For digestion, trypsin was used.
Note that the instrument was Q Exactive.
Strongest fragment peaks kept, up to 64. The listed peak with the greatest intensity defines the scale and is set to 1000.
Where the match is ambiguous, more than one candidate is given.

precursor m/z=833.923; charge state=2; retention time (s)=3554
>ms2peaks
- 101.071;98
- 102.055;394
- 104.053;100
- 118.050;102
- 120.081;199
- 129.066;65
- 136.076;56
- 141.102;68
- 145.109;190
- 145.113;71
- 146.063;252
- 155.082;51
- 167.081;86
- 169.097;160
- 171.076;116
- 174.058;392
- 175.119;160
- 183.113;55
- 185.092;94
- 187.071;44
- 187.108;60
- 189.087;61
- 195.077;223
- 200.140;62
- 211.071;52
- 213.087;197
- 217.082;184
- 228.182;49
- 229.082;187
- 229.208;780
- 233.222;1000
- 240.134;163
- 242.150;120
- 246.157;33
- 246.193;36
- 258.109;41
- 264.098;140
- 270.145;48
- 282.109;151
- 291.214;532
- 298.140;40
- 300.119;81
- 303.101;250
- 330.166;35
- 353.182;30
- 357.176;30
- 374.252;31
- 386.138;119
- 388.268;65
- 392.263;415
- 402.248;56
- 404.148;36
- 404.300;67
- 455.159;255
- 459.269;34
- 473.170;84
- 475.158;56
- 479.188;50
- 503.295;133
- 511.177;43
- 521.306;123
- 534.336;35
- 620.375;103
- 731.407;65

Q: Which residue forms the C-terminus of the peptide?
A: K, lysine.

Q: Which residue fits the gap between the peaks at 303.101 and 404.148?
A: The gap is 101.047, which matches threonine (T), residue mass 101.048.

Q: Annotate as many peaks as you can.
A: 291.21 [y1 +K[iTRAQ4plex]], 392.26 [y2 +T], 521.31 [y3 +E], 620.38 [y4 +V], 174.06 [b1 +[Acetyl]-M], 303.10 [b2 +E], 404.15 [b3 +T], 374.25 [y2-H2O], 503.30 [y3-H2O], 731.41 [y5-NH3], 386.14 [b3-H2O], 473.17 [b4-H2O], 146.06 [a1], 330.17 [SEI internal], 357.18 [QVE internal], 101.07 [immonium Q], 102.06 [immonium E], 104.05 [immonium M], 145.11 [cleaved tag]

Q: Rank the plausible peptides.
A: [Acetyl]-METSVSEIQVETK[iTRAQ4plex] (prob. 99%)